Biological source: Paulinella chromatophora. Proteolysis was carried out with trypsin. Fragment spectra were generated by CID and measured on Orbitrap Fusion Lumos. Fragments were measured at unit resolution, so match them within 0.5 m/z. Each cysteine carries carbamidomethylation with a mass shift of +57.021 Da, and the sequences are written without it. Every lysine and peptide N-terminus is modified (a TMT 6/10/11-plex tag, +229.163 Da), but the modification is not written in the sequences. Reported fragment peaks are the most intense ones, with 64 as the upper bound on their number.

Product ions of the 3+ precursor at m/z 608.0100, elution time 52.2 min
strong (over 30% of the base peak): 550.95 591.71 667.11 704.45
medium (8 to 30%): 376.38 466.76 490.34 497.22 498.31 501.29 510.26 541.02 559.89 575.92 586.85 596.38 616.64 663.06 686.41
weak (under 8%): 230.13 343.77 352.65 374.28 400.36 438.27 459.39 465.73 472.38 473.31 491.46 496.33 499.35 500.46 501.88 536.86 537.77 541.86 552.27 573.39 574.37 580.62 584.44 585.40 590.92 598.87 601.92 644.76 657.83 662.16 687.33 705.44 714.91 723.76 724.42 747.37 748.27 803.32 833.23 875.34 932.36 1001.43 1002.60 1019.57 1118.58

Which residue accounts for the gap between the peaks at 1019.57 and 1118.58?
Observed difference: 99.01. Matching residue: valine (V). Residue mass: 99.07.

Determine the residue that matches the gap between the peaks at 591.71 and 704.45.
The distance between the peaks is 112.74, which fits the residue mass of leucine or isoleucine (L/I), 113.08.

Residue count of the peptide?
13 amino acid residues.

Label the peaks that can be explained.
550.95 is b9-H2O++; 591.71 is y3+; 667.11 is b11++; 704.45 is y4+; 490.34 is y2+; 501.29 is b8-H2O++; 376.38 is y1+; 559.89 is b9++; 616.64 is b10++; 466.76 is b7++; 510.26 is b8++; 686.41 is y4-H2O+; 705.44 is y4+ isotope; 491.46 is y2+ isotope; 438.27 is b6++; 1118.58 is b9+; 1019.57 is b8+; 573.39 is y3-H2O+; 473.31 is y2-NH3+; 747.37 is b5+; 400.36 is b2+; 472.38 is y2-H2O+

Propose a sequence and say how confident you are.
- AVM[Oxidation]EAQGSVLTNK - 99%

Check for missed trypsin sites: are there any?
Zero.

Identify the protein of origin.
Serine hydroxymethyltransferase (gylA, B1X4T2), residues 47 to 59; it is shared, with other genes numbering 1.

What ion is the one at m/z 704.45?
m/z 704.45 = y4+; the last 4 residues (LTNK), charge 1+.

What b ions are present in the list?
b2, b5, b6, b7, b8, b9, b10 and b11.